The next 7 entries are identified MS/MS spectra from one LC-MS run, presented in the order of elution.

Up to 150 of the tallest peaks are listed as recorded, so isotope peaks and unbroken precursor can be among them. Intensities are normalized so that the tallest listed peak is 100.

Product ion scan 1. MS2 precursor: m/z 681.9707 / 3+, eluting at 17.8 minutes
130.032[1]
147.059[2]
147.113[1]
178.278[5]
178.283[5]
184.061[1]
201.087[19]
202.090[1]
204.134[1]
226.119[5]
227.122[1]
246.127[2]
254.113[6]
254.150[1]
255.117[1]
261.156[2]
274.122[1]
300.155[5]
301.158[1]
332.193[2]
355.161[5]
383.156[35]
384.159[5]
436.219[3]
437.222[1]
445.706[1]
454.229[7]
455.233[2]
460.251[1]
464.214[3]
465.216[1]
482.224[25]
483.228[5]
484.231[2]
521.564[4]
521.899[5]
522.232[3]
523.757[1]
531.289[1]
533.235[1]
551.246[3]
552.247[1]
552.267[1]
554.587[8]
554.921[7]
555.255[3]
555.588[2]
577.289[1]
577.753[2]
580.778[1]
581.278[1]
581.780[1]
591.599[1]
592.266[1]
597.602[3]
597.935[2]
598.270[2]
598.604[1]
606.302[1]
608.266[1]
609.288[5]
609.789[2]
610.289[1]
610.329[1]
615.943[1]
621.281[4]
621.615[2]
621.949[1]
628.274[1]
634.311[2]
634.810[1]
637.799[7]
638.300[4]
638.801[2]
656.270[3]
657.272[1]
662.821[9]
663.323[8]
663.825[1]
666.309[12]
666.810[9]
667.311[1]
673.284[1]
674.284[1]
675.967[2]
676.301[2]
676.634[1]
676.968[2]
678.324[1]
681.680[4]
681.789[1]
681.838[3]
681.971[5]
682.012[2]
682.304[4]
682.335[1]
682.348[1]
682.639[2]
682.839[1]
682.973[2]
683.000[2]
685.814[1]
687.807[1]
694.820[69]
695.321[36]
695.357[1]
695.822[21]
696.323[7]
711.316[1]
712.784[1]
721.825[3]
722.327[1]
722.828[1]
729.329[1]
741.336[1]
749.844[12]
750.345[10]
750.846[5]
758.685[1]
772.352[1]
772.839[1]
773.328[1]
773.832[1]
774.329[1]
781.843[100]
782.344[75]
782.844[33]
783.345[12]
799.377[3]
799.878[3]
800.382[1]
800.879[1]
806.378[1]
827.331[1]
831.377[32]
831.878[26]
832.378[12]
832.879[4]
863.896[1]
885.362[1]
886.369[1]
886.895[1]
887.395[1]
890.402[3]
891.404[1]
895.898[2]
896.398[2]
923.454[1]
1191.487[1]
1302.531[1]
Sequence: [-17.0265]-QAAEVC[+71.0371]GGGGGGRPDM[+15.9949]AQAGGK
ID confidence: high
Other candidates: n/a
Protein's organism: Bacillus subtilis
Peak identities: y1 at 147.11, y2 at 204.13, y3 at 261.16, y4 at 332.19, y5 at 460.25, y6 at 531.29, y7 at 678.32, y9 at 890.40, y9^2 at 445.71, y10^2 at 523.76, y11^2 at 552.27, y12^2 at 580.78, y13^2 at 609.29, y14^2 at 637.80, y15^2 at 666.31, y16^2 at 694.82, y17^2 at 781.84, y18^2 at 831.38, y19^2 at 895.90, y19^3 at 597.60, y20^3 at 621.28, b3 at 254.11, b4 at 383.16, b5 at 482.22, b6 at 656.27, b9 at 827.33, b13^2 at 577.75, y13-CH4SO^2 at 577.29, y15-CH4SO^2 at 634.31, y16-CH4SO^2 at 662.82, y16-H2O^2 at 685.81, y17-CH4SO^2 at 749.84, y17-H2O^2 at 772.84, y17-NH3^2 at 773.33, y18-CH4SO^2 at 799.38, y19-CH4SO^2 at 863.90, y19-H2O^2 at 886.90, b5-H2O at 464.21, a3 at 226.12, a4 at 355.16, a5 at 454.23, a6 at 628.27, prec-H2O^3 at 675.97, prec^3 at 681.97, internal-AE at 201.09, internal-VC[+71.0371]-CO at 246.13, internal-VC[+71.0371] at 274.12, internal-AEV at 300.16, internal-AE M+1 at 202.09, a3 M+1 at 227.12, b3 M+1 at 255.12, internal-AEV M+1 at 301.16, b4 M+1 at 384.16, a5 M+1 at 455.23, b5-H2O M+1 at 465.22, b5 M+1 at 483.23, b5 M+2 at 484.23, y12^2 M+1 at 581.28, y12^2 M+2 at 581.78, y19^3 M+1 at 597.94, y19^3 M+2 at 598.27, y19^3 M+3 at 598.60, y13^2 M+1 at 609.79, y13^2 M+2 at 610.29, y20^3 M+1 at 621.62, y20^3 M+2 at 621.95, y15-CH4SO^2 M+1 at 634.81, y14^2 M+1 at 638.30, y14^2 M+2 at 638.80, b6 M+1 at 657.27, y16-CH4SO^2 M+1 at 663.32, y16-CH4SO^2 M+2 at 663.83, y15^2 M+1 at 666.81, y15^2 M+2 at 667.31, prec-H2O^3 M+1 at 676.30, prec-H2O^3 M+2 at 676.63, prec-H2O^3 M+3 at 676.97, prec^3 M+1 at 682.30, prec^3 M+2 at 682.64, prec^3 M+3 at 682.97, y16^2 M+1 at 695.32, y16^2 M+2 at 695.82, y16^2 M+3 at 696.32, y17-CH4SO^2 M+1 at 750.35, y17-CH4SO^2 M+2 at 750.85, y17-NH3^2 M+1 at 773.83, y17-NH3^2 M+2 at 774.33, y17^2 M+1 at 782.34, y17^2 M+2 at 782.84, y17^2 M+3 at 783.35, y18-CH4SO^2 M+1 at 799.88, y18-CH4SO^2 M+2 at 800.38, y18-CH4SO^2 M+3 at 800.88, y18^2 M+1 at 831.88, y18^2 M+2 at 832.38, y18^2 M+3 at 832.88, y19-H2O^2 M+1 at 887.40, y9 M+1 at 891.40, y19^2 M+1 at 896.40

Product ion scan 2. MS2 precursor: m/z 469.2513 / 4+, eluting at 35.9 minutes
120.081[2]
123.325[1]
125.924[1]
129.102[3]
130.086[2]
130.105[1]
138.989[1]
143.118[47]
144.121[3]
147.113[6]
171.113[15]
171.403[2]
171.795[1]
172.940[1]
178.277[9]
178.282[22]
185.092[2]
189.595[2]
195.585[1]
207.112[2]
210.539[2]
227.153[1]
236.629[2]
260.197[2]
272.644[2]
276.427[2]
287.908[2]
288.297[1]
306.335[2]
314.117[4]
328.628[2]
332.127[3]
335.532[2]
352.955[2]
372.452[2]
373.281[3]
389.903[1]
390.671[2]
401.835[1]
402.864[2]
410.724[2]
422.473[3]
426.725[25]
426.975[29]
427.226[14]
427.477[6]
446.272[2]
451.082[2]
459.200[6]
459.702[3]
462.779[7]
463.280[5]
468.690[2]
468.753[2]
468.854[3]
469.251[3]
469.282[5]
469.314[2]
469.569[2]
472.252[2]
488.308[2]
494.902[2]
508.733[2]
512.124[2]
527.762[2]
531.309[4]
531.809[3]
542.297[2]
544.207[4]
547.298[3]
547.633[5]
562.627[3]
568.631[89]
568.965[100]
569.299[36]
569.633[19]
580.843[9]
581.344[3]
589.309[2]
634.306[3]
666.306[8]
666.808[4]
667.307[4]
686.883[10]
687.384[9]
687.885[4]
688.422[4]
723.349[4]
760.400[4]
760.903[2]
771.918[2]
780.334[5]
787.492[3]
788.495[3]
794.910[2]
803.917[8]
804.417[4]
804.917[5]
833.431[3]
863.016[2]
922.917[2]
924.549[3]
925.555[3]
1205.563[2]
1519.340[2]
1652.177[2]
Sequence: AVPSM[Oxidation]PDVHHVSLDLLK
ID confidence: very high
Other candidates: n/a
Theoretical neutral mass: 1872.9768 Da
Protein's organism: Bacillus subtilis
Residues the ladder does not order: A1-V2, P6-D7, S12-L13
Peak identities: y1 at 147.11, y2 at 260.20, y3 at 373.28, y4 at 488.31, y6 at 688.42, y7 at 787.49, y8 at 924.55, y8^2 at 462.78, y9^2 at 531.31, y10^2 at 580.84, y12^2 at 686.88, y13^2 at 760.40, y14^2 at 803.92, y15^3 at 568.63, y15^4 at 426.73, b2 at 171.11, y1-H2O at 129.10, y1-NH3 at 130.09, y14-CH4SO^2 at 771.92, y14-H2O^2 at 794.91, a2 at 143.12, prec^4 at 469.25, internal-PS at 185.09, internal-PSM[Oxidation]-H2O at 314.12, internal-PSM[Oxidation] at 332.13, internal-PSM[Oxidation]PD at 544.21, a2 M+1 at 144.12, y15^4 M+1 at 426.98, y15^4 M+2 at 427.23, y15^4 M+3 at 427.48, y8^2 M+1 at 463.28, y9^2 M+1 at 531.81, y15^3 M+1 at 568.97, y15^3 M+2 at 569.30, y15^3 M+3 at 569.63, y10^2 M+1 at 581.34, y12^2 M+1 at 687.38, y12^2 M+2 at 687.89, y13^2 M+1 at 760.90, y7 M+1 at 788.50, y14^2 M+1 at 804.42, y14^2 M+2 at 804.92, y8 M+1 at 925.56

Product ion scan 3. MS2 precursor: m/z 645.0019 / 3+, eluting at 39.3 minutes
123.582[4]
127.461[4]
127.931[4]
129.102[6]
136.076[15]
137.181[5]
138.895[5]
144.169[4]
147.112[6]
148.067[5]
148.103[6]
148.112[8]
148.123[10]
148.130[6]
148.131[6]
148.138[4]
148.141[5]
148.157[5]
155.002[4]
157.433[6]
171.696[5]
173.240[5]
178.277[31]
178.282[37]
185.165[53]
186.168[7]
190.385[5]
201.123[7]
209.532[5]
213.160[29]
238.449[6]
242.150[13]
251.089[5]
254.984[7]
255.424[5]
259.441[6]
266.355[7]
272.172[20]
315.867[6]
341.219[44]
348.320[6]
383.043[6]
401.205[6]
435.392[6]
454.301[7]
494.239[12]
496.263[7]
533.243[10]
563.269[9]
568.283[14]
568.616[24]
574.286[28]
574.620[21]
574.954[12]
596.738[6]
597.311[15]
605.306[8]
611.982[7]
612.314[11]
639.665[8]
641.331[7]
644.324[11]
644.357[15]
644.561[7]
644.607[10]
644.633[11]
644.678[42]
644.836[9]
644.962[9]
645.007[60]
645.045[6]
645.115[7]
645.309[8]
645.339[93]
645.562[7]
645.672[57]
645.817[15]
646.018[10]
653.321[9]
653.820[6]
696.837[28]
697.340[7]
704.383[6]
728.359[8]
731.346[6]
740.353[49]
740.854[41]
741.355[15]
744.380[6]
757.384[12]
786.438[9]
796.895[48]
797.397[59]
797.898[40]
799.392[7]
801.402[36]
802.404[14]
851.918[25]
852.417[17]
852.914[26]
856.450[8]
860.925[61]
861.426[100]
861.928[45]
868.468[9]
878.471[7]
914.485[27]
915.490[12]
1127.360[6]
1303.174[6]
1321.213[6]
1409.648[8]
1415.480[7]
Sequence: VIQLSSNNYLGFTSHPR
ID confidence: very high
Other candidates: n/a
Theoretical neutral mass: 1931.9854 Da
Protein's organism: Bacillus subtilis
Residues the ladder does not order: S14-H15, P16-R17
Peak identities: y2 at 272.17, y4 at 496.26, y5 at 597.31, y6 at 744.38, y7 at 801.40, y7^2 at 401.21, y8 at 914.49, y11^2 at 653.32, y12^2 at 696.84, y13^2 at 740.35, y14^2 at 796.90, y15^2 at 860.93, y15^3 at 574.29, y16^3 at 611.98, b2 at 213.16, b3 at 341.22, b4 at 454.30, b8 at 856.45, y13-H2O^2 at 731.35, y15-H2O^2 at 851.92, a2 at 185.17, prec^3 at 645.01, internal-LS at 201.12, internal-IQ at 242.15, Y immonium at 136.08, a2 M+1 at 186.17, y15^3 M+1 at 574.62, y15^3 M+2 at 574.95, y16^3 M+1 at 612.31, y11^2 M+1 at 653.82, y12^2 M+1 at 697.34, y13^2 M+1 at 740.85, y13^2 M+2 at 741.36, y14^2 M+1 at 797.40, y14^2 M+2 at 797.90, y7 M+1 at 802.40, y15-H2O^2 M+1 at 852.42, y15-H2O^2 M+2 at 852.91, y15^2 M+1 at 861.43, y15^2 M+2 at 861.93, y8 M+1 at 915.49

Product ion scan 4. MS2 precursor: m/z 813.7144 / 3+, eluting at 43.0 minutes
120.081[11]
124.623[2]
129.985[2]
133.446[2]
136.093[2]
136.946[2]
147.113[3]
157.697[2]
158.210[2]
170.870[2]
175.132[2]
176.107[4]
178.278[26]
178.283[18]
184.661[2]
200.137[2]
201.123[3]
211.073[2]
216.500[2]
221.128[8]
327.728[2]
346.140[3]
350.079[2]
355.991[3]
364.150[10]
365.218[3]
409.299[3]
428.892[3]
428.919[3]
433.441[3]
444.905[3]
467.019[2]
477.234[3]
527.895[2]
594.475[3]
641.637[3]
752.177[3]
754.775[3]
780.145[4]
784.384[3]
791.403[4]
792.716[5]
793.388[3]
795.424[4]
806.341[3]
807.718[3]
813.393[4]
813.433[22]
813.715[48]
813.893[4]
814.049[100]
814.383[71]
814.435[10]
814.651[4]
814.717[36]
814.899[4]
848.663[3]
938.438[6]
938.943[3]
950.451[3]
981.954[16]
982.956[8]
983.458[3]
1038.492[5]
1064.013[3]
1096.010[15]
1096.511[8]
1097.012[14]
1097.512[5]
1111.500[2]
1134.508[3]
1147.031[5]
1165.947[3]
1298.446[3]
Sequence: FTDISSYRDVESLNM[Oxidation]YHAFK
ID confidence: high
Other candidates: n/a
Theoretical neutral mass: 2438.1213 Da
Protein's organism: Bacillus subtilis
Residues the ladder does not order: F1-T2, S6-H17, A18-F19
Peak identities: y1 at 147.11, y3 at 365.22, y15^2 at 938.44, y16^2 at 981.95, y17^2 at 1038.49, y18^2 at 1096.01, b3 at 364.15, b4 at 477.23, y18-CH4SO^2 at 1064.01, b3-H2O at 346.14, a2 at 221.13, prec-H2O^3 at 807.72, prec^3 at 813.72, F immonium at 120.08, prec^3 M+1 at 814.05, prec^3 M+2 at 814.38, prec^3 M+3 at 814.72, y15^2 M+1 at 938.94, y18^2 M+1 at 1096.51, y18^2 M+2 at 1097.01, y18^2 M+3 at 1097.51

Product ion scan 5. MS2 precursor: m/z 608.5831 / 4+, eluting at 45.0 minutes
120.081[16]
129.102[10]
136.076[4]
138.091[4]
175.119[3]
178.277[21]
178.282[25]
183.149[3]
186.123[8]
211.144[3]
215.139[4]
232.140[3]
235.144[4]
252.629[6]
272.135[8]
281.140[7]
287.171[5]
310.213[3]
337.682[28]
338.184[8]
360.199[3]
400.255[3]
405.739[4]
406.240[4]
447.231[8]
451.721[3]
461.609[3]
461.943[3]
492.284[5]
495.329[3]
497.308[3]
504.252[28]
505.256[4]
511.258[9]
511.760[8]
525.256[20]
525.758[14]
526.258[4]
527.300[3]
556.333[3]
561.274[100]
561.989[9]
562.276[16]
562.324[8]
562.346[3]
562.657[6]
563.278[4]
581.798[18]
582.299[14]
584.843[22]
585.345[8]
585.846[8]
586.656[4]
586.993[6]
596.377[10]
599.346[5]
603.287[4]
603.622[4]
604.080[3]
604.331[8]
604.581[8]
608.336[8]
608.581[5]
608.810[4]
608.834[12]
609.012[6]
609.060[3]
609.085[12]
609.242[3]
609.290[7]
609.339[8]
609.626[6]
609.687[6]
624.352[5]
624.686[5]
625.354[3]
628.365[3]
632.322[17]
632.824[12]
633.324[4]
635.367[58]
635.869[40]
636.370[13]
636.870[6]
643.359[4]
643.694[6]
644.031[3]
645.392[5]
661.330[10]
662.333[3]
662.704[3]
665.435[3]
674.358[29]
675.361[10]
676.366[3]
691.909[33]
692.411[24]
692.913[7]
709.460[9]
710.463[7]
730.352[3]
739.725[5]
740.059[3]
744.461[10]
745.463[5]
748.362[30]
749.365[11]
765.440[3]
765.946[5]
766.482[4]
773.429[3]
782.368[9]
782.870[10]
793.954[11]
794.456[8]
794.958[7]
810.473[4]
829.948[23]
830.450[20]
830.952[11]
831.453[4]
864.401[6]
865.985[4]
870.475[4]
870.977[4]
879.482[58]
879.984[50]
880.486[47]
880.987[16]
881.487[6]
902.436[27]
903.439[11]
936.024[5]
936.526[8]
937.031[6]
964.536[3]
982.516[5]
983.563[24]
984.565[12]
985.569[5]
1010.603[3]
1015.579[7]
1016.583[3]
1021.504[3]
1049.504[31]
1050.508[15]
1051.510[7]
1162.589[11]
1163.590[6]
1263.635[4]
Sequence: LREFDSPGFITGKPLVLGGSQGR
ID confidence: very high
Other candidates: n/a
Theoretical neutral mass: 2430.3019 Da
Protein's organism: Bacillus subtilis
Residues the ladder does not order: L1-D5, P14-L15
Peak identities: y1 at 175.12, y2 at 232.14, y3 at 360.20, y4 at 447.23, y5 at 504.25, y5^2 at 252.63, y6 at 561.27, y6^2 at 281.14, y7 at 674.36, y7^2 at 337.68, y8 at 773.43, y10 at 983.56, y10^2 at 492.28, y11^2 at 556.33, y12^2 at 584.84, y13^2 at 635.37, y14^2 at 691.91, y14^3 at 461.61, y15^2 at 765.44, y16^2 at 793.95, y17^3 at 561.99, b5 at 661.33, b6 at 748.36, b8 at 902.44, b8^2 at 451.72, b9 at 1049.50, b9^2 at 525.26, b10 at 1162.59, b10^2 at 581.80, b11 at 1263.64, b11^2 at 632.32, b15^2 at 829.95, b16^2 at 879.48, b16^3 at 586.66, b17^2 at 936.02, b17^3 at 624.35, b18^2 at 964.54, b18^3 at 643.36, y6-H2O^2 at 272.14, b6-H2O at 730.35, b16-H2O^2 at 870.48, a9 at 1021.50, prec-H2O^4 at 604.08, prec-NH3^4 at 604.33, prec^4 at 608.58, internal-PL-CO at 183.15, internal-GK at 186.12, internal-PL at 211.14, internal-IT at 215.14, internal-TGK at 287.17, internal-PLV at 310.21, internal-ITGK at 400.26, F immonium at 120.08, y7^2 M+1 at 338.18, y14^3 M+1 at 461.94, y5 M+1 at 505.26, b9^2 M+1 at 525.76, b9^2 M+2 at 526.26, y6 M+1 at 562.28, y17^3 M+1 at 562.32, y17^3 M+2 at 562.66, b10^2 M+1 at 582.30, y12^2 M+1 at 585.35, y12^2 M+2 at 585.85, b16^3 M+1 at 586.99, prec-NH3^4 M+1 at 604.58, prec^4 M+1 at 608.83, prec^4 M+2 at 609.09, prec^4 M+3 at 609.34, b17^3 M+1 at 624.69, b11^2 M+1 at 632.82, b11^2 M+2 at 633.32, y13^2 M+1 at 635.87, y13^2 M+2 at 636.37, y13^2 M+3 at 636.87, b18^3 M+1 at 643.69, b18^3 M+2 at 644.03, b5 M+1 at 662.33, y7 M+1 at 675.36, y7 M+2 at 676.37, y14^2 M+1 at 692.41, y14^2 M+2 at 692.91, b6 M+1 at 749.37, y15^2 M+1 at 765.95, y16^2 M+1 at 794.46, y16^2 M+2 at 794.96, b15^2 M+1 at 830.45, b15^2 M+2 at 830.95, b15^2 M+3 at 831.45, b16-H2O^2 M+1 at 870.98, b16^2 M+1 at 879.98, b16^2 M+2 at 880.49, b16^2 M+3 at 880.99, b8 M+1 at 903.44, b17^2 M+1 at 936.53, b17^2 M+2 at 937.03, y10 M+1 at 984.57, y10 M+2 at 985.57, b9 M+1 at 1050.51, b9 M+2 at 1051.51, b10 M+1 at 1163.59

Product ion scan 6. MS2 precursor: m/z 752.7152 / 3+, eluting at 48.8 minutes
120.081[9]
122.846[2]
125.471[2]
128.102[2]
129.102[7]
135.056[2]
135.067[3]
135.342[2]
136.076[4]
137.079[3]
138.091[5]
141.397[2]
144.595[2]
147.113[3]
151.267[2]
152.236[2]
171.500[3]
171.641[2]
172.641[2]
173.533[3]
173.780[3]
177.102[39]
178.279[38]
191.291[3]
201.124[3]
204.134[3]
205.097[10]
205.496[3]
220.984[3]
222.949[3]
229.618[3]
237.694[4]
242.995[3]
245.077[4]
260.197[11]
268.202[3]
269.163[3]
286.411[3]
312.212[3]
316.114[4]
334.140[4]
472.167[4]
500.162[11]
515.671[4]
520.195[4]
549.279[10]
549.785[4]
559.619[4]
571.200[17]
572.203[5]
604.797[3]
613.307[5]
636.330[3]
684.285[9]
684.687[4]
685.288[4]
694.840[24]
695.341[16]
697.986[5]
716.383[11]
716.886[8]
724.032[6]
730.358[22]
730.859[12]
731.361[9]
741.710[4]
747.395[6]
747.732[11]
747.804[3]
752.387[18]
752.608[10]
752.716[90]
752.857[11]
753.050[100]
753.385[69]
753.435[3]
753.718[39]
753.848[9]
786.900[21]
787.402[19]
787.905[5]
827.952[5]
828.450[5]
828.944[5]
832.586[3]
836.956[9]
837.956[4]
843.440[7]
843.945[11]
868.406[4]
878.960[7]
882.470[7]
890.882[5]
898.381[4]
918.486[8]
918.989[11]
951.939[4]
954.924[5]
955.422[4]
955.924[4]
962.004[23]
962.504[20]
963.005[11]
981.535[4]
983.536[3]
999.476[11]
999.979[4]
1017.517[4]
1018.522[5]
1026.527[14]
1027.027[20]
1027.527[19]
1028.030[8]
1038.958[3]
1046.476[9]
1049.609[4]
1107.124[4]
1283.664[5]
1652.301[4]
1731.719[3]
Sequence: GFESYQIAEHIVLEHQDIK
ID confidence: very high
Other candidates: n/a
Theoretical neutral mass: 2255.1222 Da
Protein's organism: Bacillus subtilis
Residues the ladder does not order: G1-F2, Q6-I7, A8-I11, L13-D17
Peak identities: y1 at 147.11, y2 at 260.20, y7 at 882.47, y8 at 981.54, y12^2 at 716.38, y14^2 at 836.96, y15^2 at 918.49, y16^2 at 962.00, y17^2 at 1026.53, y17^3 at 684.69, b2 at 205.10, b3 at 334.14, y1-H2O at 129.10, y14-H2O^2 at 827.95, y17-H2O^2 at 1017.52, a2 at 177.10, prec^3 at 752.72, F immonium at 120.08, Y immonium at 136.08, y12^2 M+1 at 716.89, prec^3 M+1 at 753.05, prec^3 M+2 at 753.39, prec^3 M+3 at 753.72, y14-H2O^2 M+1 at 828.45, y15^2 M+1 at 918.99, y16^2 M+1 at 962.50, y16^2 M+2 at 963.01, y17^2 M+1 at 1027.03, y17^2 M+2 at 1027.53, y17^2 M+3 at 1028.03

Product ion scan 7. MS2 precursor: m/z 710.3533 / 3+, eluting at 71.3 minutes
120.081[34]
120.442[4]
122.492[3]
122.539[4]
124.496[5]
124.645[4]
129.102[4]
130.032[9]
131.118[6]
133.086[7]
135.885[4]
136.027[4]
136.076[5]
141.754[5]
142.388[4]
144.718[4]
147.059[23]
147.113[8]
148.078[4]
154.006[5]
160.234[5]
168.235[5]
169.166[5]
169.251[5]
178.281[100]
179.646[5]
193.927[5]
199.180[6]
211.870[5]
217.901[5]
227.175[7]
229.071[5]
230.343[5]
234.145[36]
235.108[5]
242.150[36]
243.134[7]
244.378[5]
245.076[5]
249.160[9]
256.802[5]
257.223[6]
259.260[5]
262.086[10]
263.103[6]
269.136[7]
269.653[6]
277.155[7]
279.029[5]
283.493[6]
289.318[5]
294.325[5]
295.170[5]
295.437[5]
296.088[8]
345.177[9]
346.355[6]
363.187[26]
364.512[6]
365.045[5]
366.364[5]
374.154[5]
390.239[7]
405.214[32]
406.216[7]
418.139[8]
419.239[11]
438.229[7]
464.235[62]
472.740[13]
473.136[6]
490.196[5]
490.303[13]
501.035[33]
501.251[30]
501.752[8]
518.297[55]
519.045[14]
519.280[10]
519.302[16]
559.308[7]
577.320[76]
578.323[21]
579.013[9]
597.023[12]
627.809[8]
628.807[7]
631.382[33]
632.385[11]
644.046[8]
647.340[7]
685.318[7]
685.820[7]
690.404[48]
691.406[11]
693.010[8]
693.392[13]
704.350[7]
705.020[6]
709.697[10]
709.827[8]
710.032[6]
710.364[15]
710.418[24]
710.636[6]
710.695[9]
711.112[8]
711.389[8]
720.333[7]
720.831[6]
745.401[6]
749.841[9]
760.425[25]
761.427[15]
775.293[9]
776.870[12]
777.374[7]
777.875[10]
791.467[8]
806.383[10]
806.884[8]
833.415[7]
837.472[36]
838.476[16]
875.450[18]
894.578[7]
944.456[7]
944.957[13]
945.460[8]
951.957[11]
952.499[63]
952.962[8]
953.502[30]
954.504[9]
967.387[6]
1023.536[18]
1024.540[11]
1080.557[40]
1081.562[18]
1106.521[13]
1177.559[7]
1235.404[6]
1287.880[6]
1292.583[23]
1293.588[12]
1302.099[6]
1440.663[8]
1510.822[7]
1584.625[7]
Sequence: IQYILEDC[+71.0371]GADFILTESK
ID confidence: high
Other candidates: n/a
Protein's organism: Bacillus subtilis
Peak identities: y1 at 147.11, y2 at 234.15, y3 at 363.19, y4 at 464.24, y5 at 577.32, y6 at 690.40, y7 at 837.47, y7^2 at 419.24, y8 at 952.50, y9 at 1023.54, y10 at 1080.56, y11^2 at 627.81, y12^2 at 685.32, y13^2 at 749.84, y14^2 at 806.38, y16^2 at 944.46, b2 at 242.15, b3 at 405.21, b4 at 518.30, b5 at 631.38, b6 at 760.43, b7 at 875.45, b9 at 1106.52, b10 at 1177.56, b11 at 1292.58, y1-H2O at 129.10, y3-H2O at 345.18, y5-H2O at 559.31, a4 at 490.30, prec-H2O^3 at 704.35, internal-IL-CO at 199.18, internal-IL at 227.18, internal-DF-CO at 235.11, internal-LE at 243.13, internal-ED at 245.08, internal-YI-CO at 249.16, internal-DF at 263.10, internal-YI at 277.16, internal-YIL at 390.24, internal-DC[+71.0371]GA at 418.14, internal-YILE at 519.28, F immonium at 120.08, Y immonium at 136.08, b3 M+1 at 406.22, b4 M+1 at 519.30, y5 M+1 at 578.32, b5 M+1 at 632.39, y12^2 M+1 at 685.82, y6 M+1 at 691.41, b6 M+1 at 761.43, y14^2 M+1 at 806.88, y7 M+1 at 838.48, y16^2 M+1 at 944.96, y16^2 M+2 at 945.46, y8 M+1 at 953.50, y8 M+2 at 954.50, y9 M+1 at 1024.54, y10 M+1 at 1081.56, b11 M+1 at 1293.59

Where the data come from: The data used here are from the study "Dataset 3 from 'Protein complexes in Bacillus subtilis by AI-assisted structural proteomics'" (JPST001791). Source species: Bacillus subtilis subsp. subtilis str. 168. The digest was prepared with trypsin. Instrument | Orbitrap Fusion Lumos.